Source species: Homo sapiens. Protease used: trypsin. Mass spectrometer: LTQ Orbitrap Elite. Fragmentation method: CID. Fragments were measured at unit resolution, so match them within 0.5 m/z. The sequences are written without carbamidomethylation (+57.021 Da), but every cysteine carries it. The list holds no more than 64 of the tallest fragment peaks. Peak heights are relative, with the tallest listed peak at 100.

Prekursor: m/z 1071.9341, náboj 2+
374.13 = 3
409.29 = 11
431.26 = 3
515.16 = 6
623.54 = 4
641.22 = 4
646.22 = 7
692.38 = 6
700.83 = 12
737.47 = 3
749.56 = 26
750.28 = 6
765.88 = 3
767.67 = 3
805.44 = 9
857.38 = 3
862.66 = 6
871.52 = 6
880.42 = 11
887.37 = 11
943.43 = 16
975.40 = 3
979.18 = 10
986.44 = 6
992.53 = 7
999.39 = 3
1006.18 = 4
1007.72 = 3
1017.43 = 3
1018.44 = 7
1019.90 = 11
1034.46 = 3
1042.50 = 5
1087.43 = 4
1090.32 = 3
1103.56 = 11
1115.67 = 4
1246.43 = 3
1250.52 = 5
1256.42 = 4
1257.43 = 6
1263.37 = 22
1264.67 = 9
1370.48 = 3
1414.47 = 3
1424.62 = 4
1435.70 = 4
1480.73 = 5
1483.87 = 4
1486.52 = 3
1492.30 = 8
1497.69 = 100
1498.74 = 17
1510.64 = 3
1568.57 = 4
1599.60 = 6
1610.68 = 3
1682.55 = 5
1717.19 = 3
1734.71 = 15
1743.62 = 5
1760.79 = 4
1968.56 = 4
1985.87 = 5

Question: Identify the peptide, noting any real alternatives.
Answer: GEACDIPHCTDNCGFPHR, probability 0.90

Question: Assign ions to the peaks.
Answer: y3 (409.29) | b5-H2O (515.16) | b6 (646.22) | y11++ (700.83) | y12++ (749.56) | b8 (880.42) | y7 (887.37) | y15++ (943.43) | y16++ (979.18) | y17-H2O++ (1034.46) | y9 (1103.56) | y10-NH3 (1246.43) | b11 (1256.42) | y10 (1263.37) | b12 (1370.48) | y12-NH3 (1480.73) | y12 (1497.69) | y12 13C (1498.74) | y13 (1610.68) | b15 (1734.71)

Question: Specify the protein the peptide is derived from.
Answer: Attractin (ATRN, O75882), residues 279 to 296.

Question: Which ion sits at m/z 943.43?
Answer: The peak at m/z 943.43 belongs to y15++, i.e. the last 15 residues (CDIPHCTDNCGFPHR), charge 2+.

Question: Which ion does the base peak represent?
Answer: m/z: 1497.69 | Ion: y12 | Description: the last 12 residues (PHCTDNCGFPHR), charge 1+

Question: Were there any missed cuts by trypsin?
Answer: There are none.